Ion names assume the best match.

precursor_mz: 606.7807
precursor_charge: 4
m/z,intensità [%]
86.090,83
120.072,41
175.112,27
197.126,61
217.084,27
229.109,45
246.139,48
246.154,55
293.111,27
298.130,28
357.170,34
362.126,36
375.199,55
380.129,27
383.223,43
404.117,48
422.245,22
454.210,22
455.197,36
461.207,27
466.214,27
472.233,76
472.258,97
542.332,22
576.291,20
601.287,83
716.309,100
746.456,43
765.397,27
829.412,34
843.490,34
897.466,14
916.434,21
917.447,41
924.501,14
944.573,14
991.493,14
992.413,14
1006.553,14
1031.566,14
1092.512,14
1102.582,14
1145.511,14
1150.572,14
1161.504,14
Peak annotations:
ion	m/z
y2	246.154
y3	375.199
y4	472.258
y5	601.287
y6	716.309
y7	829.412
y8	916.434
b2	293.111
b3-H2O	362.126
b4-H2O	461.207
Proposed sequence: YESVIATLC(+57.02)ENLDSLDEPEAR (probable)
Modified residues: carbamidomethylation on C9
Monoisotopic mass: 2423.1162 Da
Precursor error: -9.3 ppm
Intensity explained: 34%
Protein match: AP-1 complex subunit beta-1 (AP1B1, Q10567)
Position in protein: 425-445
Protein's organism: Homo sapiens
Order not shown by the fragments: Y1-E2, S3-D13, A20-R21

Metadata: The sample under study is from Homo sapiens. Recorded for this sample: strain: induced pluripotent stem cell line 606A1, passage 46; material: cell lysate. Digestion was done with trypsin. Mass spectrometer: TripleTOF 5600.